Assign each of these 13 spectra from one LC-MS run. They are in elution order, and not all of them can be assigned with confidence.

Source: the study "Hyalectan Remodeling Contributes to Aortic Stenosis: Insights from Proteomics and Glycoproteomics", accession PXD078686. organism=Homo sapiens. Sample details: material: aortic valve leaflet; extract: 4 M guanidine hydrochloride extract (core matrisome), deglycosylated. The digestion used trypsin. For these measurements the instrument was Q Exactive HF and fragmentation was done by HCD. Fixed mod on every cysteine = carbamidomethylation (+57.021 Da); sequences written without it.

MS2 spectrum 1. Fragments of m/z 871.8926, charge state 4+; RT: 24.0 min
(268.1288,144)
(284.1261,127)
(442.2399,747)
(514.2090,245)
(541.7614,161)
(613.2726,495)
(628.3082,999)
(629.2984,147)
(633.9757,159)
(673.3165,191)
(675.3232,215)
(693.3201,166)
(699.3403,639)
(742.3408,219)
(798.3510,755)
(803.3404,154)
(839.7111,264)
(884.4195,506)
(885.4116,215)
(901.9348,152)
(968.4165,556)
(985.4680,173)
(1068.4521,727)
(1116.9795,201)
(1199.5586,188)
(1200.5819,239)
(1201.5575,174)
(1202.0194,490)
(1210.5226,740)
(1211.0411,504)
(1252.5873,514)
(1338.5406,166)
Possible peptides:
1. GDFGHVGQP(+15.99)GPP(+15.99)GEDGERGAEGPP(+15.99)GPTGQAGEP(+15.99)GPR: very low, 35%
Fragment matches:
442.2399 → y(4)
628.3082 → y(6) +GE
699.3403 → y(7) +A
884.4195 → y(9) +GQ
985.4680 → y(10) +T
541.7614 → y(11)++ +P
1252.5873 → y(13) +P(+15.99)G
675.3232 → y(14)++ +P
839.7111 → y(26)+++
613.2726 → b(6)
798.3510 → b(8) +GQ
968.4165 → b(10) +P(+15.99)G
1068.4521 → b(22)++
1116.9795 → b(23)++ +P
1202.0194 → b(25)++ +P(+15.99)G
268.1288 → internal P(+15.99)GP
284.1261 → internal EGP

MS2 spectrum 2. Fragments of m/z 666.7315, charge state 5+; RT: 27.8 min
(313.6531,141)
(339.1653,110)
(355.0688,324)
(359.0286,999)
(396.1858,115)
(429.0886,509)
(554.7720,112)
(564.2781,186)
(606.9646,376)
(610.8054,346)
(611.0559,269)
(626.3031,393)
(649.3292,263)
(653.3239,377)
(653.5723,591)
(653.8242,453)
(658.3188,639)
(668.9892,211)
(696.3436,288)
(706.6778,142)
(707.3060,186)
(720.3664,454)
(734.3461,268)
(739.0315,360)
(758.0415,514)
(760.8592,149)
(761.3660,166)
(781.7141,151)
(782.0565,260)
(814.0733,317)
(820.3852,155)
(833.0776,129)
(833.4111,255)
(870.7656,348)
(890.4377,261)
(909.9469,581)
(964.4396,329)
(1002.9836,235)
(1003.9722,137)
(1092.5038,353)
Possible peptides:
1. VGPP(+15.99)GPAGAP(+15.99)GPAGPLGEP(+15.99)GKEGPP(+15.99)GLRGDP(+15.99)GSHGR: very low, 35%
Fragment matches:
626.3031 → y(6)
313.6531 → y(6)++
696.3436 → y(14)++
760.8592 → y(15)++ +E
909.9469 → y(18)++ +P(+15.99)GK
606.9646 → y(18)+++
1002.9836 → y(20)++ +GE
668.9892 → y(20)+++
706.6778 → y(21)+++ +L
739.0315 → y(22)+++ +P
758.0415 → y(23)+++ +G
781.7141 → y(24)+++ +A
814.0733 → y(25)+++ +P
833.0776 → y(26)+++ +G
870.7656 → y(27)+++ +P(+15.99)
649.3292 → b(8)
720.3664 → b(9) +A
833.4111 → b(10) +P(+15.99)
890.4377 → b(11) +G
339.1653 → internal P(+15.99)GPA
396.1858 → internal P(+15.99)GPAG
761.3660 → y(15)++ M+1

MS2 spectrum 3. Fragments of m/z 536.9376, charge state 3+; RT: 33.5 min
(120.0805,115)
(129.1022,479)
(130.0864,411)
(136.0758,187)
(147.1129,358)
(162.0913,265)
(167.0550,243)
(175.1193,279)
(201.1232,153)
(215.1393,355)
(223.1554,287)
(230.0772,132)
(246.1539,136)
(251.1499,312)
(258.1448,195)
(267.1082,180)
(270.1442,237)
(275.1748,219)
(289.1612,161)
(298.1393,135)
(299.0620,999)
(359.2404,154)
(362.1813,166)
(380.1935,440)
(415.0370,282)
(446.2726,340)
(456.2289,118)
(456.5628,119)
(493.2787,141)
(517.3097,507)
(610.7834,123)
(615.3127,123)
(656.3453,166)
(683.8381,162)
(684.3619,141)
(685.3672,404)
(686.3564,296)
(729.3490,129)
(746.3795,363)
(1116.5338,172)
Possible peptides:
1. LEHLYLNNNSIEK plus a sodium ion in place of a proton (+21.982 Da), site not determined: high, 90%
Source protein: Prolargin (PRELP, P51888)
Fragment matches:
147.1129 → y(1) +K
298.1393 → y(2) +E(+21.98)
1116.5338 → y(9)
615.3127 → y(10)++ +L
683.8381 → y(11)++ +H
456.2289 → y(11)+++
380.1935 → b(3) +LEH
493.2787 → b(4) +L
656.3453 → b(5) +Y
129.1022 → y(1)-H2O
130.0864 → y(1)-NH3
362.1813 → b(3)-H2O
215.1393 → a(2)
136.0758 → immonium Y
456.5628 → y(11)+++ M+1

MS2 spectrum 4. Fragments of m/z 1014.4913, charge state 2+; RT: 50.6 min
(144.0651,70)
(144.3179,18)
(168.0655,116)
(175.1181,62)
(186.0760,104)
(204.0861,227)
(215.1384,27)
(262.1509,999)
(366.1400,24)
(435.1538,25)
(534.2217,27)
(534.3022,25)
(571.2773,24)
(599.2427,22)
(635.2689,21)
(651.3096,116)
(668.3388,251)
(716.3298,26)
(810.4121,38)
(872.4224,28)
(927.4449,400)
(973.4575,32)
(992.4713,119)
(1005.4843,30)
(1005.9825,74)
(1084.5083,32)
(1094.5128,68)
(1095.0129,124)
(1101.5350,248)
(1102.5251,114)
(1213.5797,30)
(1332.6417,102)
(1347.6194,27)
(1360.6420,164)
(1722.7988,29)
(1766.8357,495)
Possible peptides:
1. TLYRFEN(+0.98)QTGFPPPDSR via the M+2 peak: moderate, 80%
2. TLYRFENQTGFPPPDSR via the M+3 peak: very low, 5%
The 1 Da shift has two readings: isotope or deamidation.
Source protein: Versican core protein (VCAN, P13611)
Fragment matches for the first candidate:
175.1181 → y(1) +R
262.1509 → y(2) +S
571.2773 → y(5) +PPD
668.3388 → y(6) +P
872.4224 → y(8) +GF
973.4575 → y(9) +T
1101.5350 → y(10) +Q
215.1384 → b(2) +TL
534.3022 → b(4) +YR
810.4121 → b(6) +FE
651.3096 → y(6)-NH3
1084.5083 → y(10)-NH3

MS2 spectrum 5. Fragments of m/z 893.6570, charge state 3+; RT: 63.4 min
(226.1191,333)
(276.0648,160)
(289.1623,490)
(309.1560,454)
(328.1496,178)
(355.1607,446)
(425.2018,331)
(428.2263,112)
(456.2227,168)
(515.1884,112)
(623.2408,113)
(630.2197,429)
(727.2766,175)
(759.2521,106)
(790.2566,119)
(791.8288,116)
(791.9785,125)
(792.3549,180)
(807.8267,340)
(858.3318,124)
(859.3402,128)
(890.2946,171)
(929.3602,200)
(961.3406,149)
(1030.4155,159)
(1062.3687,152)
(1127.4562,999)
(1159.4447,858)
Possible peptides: unknown

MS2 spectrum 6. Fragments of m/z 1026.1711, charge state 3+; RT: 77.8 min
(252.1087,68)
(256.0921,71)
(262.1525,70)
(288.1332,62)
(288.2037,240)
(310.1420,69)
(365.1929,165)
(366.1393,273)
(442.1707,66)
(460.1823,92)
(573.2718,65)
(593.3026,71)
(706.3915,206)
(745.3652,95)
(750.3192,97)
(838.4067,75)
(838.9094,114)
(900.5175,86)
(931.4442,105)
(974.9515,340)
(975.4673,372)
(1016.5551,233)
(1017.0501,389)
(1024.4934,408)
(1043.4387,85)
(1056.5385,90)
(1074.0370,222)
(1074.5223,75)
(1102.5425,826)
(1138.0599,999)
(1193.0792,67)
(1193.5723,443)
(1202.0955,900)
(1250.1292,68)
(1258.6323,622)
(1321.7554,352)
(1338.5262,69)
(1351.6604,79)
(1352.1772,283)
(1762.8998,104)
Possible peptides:
1. VN(+0.98)GTWLQAGVVSWGEGCAQPNRPGIYTR via the M+2 peak: high, 85%
2. VNGTWLQAGVVSWGEGCAQPNRPGIYTR via the M+3 peak: very low, 5%
The 1 Da shift has two readings: isotope or deamidation.
Monoisotopic mass: 3073.4828 Da
Fragment matches for the first candidate:
706.3915 → y(6)
745.3652 → y(13)++
838.4067 → y(15)++ +GE
931.4442 → y(16)++ +W
974.9515 → y(17)++ +S
1024.4934 → y(18)++ +V
1074.0370 → y(19)++ +V
1102.5425 → y(20)++ +G
1138.0599 → y(21)++ +A
1202.0955 → y(22)++ +Q
1258.6323 → y(23)++ +L
1351.6604 → y(24)++ +W
1193.0792 → y(22)-H2O++
1193.5723 → y(22)-NH3++
1250.1292 → y(23)-NH3++
288.1332 → internal TW
460.1823 → internal N(+0.98)GTW
838.9094 → y(15)++ M+1

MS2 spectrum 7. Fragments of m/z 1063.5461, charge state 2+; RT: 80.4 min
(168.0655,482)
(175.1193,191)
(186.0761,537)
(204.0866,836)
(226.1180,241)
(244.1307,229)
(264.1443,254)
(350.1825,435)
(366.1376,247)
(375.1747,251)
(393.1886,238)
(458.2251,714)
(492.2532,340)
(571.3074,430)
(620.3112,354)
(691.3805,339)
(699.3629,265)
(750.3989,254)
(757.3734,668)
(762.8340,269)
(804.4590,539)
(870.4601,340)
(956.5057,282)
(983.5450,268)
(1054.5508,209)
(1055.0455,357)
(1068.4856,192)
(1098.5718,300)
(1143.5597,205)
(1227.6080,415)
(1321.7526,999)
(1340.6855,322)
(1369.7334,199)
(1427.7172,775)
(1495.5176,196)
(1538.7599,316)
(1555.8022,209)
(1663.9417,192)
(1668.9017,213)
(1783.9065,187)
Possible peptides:
1. VDKDLQSLEDILHQVEN(+0.98)K via the M+2 peak: very low, 30%
2. VDKDLQSLEDILHQ(+0.98)VENK via the M+2 peak: very low, 15%
Fragment matches for the first candidate:
458.2251 → b(4)
571.3074 → b(5) +L
699.3629 → b(6) +Q
1143.5597 → b(10)
1369.7334 → b(12) +IL
244.1307 → y(2)-H2O
620.3112 → b(11)-NH3++

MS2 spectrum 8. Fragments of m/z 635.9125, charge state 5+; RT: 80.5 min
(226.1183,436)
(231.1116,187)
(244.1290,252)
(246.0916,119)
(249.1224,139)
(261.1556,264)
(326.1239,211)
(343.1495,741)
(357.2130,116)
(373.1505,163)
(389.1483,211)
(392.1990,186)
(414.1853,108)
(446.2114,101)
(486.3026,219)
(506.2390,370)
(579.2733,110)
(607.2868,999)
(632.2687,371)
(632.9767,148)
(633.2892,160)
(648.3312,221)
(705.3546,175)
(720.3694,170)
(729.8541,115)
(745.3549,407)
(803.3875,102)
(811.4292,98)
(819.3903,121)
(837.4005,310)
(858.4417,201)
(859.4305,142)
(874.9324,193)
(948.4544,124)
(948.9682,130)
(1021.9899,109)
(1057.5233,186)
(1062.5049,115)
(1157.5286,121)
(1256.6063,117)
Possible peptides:
1. DKICDLLVANNHFAHFFAPQN(+0.98)LTNMNK via the M+2 peak: low, 55%
2. DKICDLLVANNHFAHFFAPQNLTNMNK via the M+3 peak: very low, 20%
3. DKICDLLVANNHFAHFFAPQ(+0.98)NLTNMNK via the M+2 peak: very low, 10%
The 1 Da shift has two readings: isotope or deamidation.
Source protein: Inter-alpha-trypsin inhibitor heavy chain H1 (ITIH1, P19827)
Fragment matches for the first candidate:
261.1556 → y(2) +NK
392.1990 → y(3) +M
506.2390 → y(4) +N
607.2868 → y(5) +T
720.3694 → y(6) +L
244.1290 → b(2) +DK
357.2130 → b(3) +I
632.2687 → b(5) +CD
745.3549 → b(6) +L
858.4417 → b(7) +L
874.9324 → b(15)++
948.4544 → b(16)++ +F
1021.9899 → b(17)++ +F
1057.5233 → b(18)++ +A
705.3546 → b(18)+++
226.1183 → b(2)-H2O
246.0916 → internal NM
389.1483 → internal ICD

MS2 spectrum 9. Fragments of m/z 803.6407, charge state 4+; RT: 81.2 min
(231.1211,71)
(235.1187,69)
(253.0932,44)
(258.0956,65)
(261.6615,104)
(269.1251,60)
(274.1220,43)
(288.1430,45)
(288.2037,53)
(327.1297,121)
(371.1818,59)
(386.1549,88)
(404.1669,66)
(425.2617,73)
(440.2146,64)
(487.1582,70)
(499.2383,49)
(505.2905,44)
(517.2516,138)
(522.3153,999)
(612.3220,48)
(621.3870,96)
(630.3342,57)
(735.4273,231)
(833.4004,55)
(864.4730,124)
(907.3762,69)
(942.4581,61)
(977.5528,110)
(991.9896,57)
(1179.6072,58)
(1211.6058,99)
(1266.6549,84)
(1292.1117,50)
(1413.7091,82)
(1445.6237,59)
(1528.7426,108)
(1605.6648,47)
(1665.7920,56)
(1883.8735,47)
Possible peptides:
1. IN(+0.98)GTQICPNDLVAFHDFSSDLENVPHLR via the M+2 peak: moderate, 70%
2. INGTQICPN(+0.98)DLVAFHDFSSDLENVPHLR via the M+2 peak: very low, 10%
3. INGTQICPNDLVAFHDFSSDLENVPHLR via the M+3 peak: very low, 5%
The 1 Da shift has two readings: isotope or deamidation.
Source protein: Prolargin (PRELP, P51888)
Fragment matches for the first candidate:
288.2037 → y(2) +LR
425.2617 → y(3) +H
522.3153 → y(4) +P
261.6615 → y(4)++
621.3870 → y(5) +V
735.4273 → y(6) +N
864.4730 → y(7) +E
977.5528 → y(8) +L
1179.6072 → y(10) +SD
1266.6549 → y(11) +S
1413.7091 → y(12) +F
1528.7426 → y(13) +D
1665.7920 → y(14) +H
833.4004 → y(14)++
1883.8735 → y(16) +AF
942.4581 → y(16)++
991.9896 → y(17)++ +V
1211.6058 → y(21)++
505.2905 → y(4)-NH3
235.1187 → internal PH
253.0932 → internal HD
274.1220 → internal IC
327.1297 → internal PND
440.2146 → internal PNDL
487.1582 → internal CPND

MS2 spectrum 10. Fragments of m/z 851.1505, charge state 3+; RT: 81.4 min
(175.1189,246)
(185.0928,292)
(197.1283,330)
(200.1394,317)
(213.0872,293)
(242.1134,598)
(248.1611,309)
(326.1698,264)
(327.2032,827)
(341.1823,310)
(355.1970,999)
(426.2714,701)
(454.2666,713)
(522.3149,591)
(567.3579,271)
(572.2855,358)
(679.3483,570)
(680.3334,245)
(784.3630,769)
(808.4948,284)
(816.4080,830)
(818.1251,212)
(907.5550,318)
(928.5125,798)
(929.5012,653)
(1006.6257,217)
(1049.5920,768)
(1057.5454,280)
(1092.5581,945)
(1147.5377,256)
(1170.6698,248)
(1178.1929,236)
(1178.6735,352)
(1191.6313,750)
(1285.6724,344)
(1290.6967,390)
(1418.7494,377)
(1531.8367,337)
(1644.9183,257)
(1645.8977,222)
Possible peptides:
1. VPSGLPDLKLLQVVYLHSNN(+0.98)ITK via the M+2 peak: very low, 25%
2. VPSGLPDLKLLQVVYLHSN(+0.98)NITK via the M+2 peak: very low, 20%
3. VPSGLPDLKLLQ(+0.98)VVYLHSNNITK via the M+2 peak: very low, 10%
4. VPSGLPDLKLLQVVYLHSNNITK via the M+3 peak: very low, 5%
The 1 Da shift has two readings: isotope or deamidation.
Fragment matches for the first candidate:
248.1611 → y(2) +TK
197.1283 → b(2) +VP
341.1823 → b(4) +SG
454.2666 → b(5) +L
426.2714 → a(5)

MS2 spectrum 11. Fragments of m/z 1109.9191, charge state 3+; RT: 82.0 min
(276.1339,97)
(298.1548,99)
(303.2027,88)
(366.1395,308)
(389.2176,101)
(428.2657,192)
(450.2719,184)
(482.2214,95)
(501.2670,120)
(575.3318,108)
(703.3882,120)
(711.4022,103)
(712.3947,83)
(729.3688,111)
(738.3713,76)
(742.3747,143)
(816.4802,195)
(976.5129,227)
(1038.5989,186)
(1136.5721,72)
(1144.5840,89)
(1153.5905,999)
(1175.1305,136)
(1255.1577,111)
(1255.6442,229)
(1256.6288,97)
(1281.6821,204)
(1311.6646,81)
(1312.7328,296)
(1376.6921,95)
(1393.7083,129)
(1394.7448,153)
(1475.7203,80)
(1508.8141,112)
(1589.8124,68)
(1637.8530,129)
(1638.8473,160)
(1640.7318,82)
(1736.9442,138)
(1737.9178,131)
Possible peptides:
1. KWIFQICPATETIVENLKPNTVYEFGVK via the M+3 peak: very high, 99%
Monoisotopic mass: 3323.7264 Da; Source protein: Target of Nesh-SH3 (ABI3BP, Q7Z7G0)
Fragment matches:
303.2027 → y(3) +GVK
450.2719 → y(4) +F
742.3747 → y(6) +YE
1153.5905 → y(10)
1281.6821 → y(11) +K
1394.7448 → y(12) +L
1508.8141 → y(13) +N
1637.8530 → y(14) +E
1736.9442 → y(15) +V
1175.1305 → y(21)++
1255.1577 → y(22)++ +C
1311.6646 → y(23)++ +I
428.2657 → b(3) +KWI
575.3318 → b(4) +F
703.3882 → b(5) +Q
816.4802 → b(6) +I
976.5129 → b(7) +C
1144.5840 → b(9) +PA
1475.7203 → b(12) +TET
738.3713 → b(12)++
1589.8124 → b(27)++
1136.5721 → y(10)-NH3
298.1548 → b(2)-NH3
729.3688 → b(12)-H2O++
276.1339 → internal FQ
389.2176 → internal IFQ
1638.8473 → y(14) M+1

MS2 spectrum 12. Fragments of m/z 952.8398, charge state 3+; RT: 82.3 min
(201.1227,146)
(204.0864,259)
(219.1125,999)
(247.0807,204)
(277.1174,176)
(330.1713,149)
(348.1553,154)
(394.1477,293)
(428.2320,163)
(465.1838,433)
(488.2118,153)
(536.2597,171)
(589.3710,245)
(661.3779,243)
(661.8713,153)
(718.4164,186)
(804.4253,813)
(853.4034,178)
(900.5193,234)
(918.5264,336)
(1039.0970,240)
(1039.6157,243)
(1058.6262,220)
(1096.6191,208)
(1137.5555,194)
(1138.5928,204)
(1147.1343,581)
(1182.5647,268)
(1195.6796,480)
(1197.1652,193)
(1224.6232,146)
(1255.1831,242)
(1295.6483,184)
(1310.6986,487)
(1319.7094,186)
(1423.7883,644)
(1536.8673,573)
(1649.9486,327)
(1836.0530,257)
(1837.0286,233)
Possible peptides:
1. AFEN(+0.98)VTDLQWLILDHNLLENSKIK via the M+2 peak: low, 55%
2. AFENVTDLQWLILDHNLLENSKIK via the M+3 peak: very low, 35%
The 1 Da shift has two readings: isotope or deamidation.
Source protein: Lumican (LUM, P51884)
Fragment matches for the first candidate:
589.3710 → y(5)
718.4164 → y(6) +E
1058.6262 → y(9) +NLL
1195.6796 → y(10) +H
1310.6986 → y(11) +D
1423.7883 → y(12) +L
1536.8673 → y(13) +I
1649.9486 → y(14) +L
1836.0530 → y(15) +W
918.5264 → y(15)++
1039.0970 → y(17)++ +LQ
1096.6191 → y(18)++ +D
1147.1343 → y(19)++ +T
219.1125 → b(2) +AF
348.1553 → b(3) +E
201.1227 → internal VT
277.1174 → internal FE
428.2320 → internal LQW

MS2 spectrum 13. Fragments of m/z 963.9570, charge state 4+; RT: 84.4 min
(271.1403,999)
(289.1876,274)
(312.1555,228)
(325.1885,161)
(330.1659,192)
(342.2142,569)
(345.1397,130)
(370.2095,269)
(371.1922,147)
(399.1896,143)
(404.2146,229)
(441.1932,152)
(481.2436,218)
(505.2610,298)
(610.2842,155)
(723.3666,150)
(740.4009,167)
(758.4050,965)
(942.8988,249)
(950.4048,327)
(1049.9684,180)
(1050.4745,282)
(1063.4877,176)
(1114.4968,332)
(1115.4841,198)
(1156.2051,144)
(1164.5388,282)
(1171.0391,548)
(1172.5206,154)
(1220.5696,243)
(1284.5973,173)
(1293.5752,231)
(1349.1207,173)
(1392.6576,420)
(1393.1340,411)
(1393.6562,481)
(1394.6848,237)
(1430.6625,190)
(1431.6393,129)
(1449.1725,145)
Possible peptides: no confident match